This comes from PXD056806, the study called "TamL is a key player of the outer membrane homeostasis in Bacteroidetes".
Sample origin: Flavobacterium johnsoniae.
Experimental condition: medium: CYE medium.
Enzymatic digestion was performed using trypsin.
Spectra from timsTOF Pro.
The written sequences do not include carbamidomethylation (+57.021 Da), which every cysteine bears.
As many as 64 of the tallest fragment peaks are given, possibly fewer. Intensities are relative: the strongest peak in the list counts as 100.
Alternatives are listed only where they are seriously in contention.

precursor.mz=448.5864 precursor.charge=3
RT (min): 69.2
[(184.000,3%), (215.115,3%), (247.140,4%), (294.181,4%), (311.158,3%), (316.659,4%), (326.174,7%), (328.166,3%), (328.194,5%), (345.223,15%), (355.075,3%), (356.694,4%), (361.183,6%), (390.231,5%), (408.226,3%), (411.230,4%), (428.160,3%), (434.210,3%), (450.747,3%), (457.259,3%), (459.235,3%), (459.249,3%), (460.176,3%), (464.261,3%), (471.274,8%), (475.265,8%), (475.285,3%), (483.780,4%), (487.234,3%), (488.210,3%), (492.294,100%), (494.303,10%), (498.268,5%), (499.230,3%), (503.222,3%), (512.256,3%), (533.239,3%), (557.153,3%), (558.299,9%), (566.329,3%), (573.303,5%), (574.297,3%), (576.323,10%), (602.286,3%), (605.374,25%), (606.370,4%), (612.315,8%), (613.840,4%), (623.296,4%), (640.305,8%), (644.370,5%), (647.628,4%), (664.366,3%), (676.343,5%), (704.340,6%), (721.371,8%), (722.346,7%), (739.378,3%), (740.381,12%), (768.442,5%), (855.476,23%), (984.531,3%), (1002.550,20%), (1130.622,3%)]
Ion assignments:
y3-NH3	328.19
y3	345.22
b6-H2O²⁺	361.18
b4-H2O	471.27
y4-NH3	475.27
y4	492.29
b5-H2O	558.30
b5	576.32
y5	605.37
y10-H2O²⁺	613.84
b6-H2O	721.37
b6-NH3	722.35
b6	739.38
y6	768.44
y7	855.48
y8-H2O	984.53
y8	1002.55
y9	1130.62
Shortlist:
- VNKFSYLFGLR | confident, 99%
Calculated mass: 1342.7398 Da
Precursor error: -1.8 ppm
Backbone bonds with an ion: 7 of 10
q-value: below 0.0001
Taxon: Flavobacterium johnsoniae
Neutral mass: 1342.737 Da